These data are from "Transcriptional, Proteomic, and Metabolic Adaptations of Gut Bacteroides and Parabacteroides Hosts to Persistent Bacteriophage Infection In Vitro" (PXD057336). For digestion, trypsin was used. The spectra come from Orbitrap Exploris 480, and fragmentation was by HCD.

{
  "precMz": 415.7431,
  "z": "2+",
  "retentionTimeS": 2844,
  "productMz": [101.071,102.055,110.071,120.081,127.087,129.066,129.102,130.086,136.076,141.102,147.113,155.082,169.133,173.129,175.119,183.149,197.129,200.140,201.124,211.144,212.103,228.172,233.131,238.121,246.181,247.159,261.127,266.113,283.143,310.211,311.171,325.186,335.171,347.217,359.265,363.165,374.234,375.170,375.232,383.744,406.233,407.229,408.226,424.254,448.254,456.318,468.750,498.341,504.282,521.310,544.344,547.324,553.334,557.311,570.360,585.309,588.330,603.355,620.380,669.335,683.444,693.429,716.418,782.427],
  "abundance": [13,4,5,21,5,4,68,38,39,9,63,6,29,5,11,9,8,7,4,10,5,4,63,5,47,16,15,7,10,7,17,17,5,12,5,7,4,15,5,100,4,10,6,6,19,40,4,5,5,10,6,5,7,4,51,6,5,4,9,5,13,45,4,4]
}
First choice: M(ox)INPIVK
Conf.: high, 99%
Mods: oxidation on M1; Chemical formula: C37H67N9O10S; Mass error: -1.8 ppm; Matched intensity: 63%; Bond coverage: 6 of 6; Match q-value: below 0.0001; Order not shown by the fragments: none
Annotated peaks: 129.102 -> y1-H2O, 130.086 -> y1-NH3, 147.113 -> y1, 197.129 -> b2-CH4SO, 228.172 -> y2-H2O, 233.131 -> a2, 246.181 -> y2, 261.127 -> b2, 310.211 -> int(PIV), 311.171 -> b3-CH4SO, 325.186 -> int(INP), 359.265 -> y3, 375.170 -> b3, 383.744 -> precursor-CH4SO²⁺, 407.229 -> precursor-NH3²⁺, 408.226 -> b4-CH4SO, 424.254 -> int(NPIV), 456.318 -> y4, 521.310 -> b5-CH4SO, 553.334 -> y5-NH3, 557.311 -> a5, 570.360 -> y5, 585.309 -> b5, 620.380 -> b6-CH4SO, 683.444 -> y6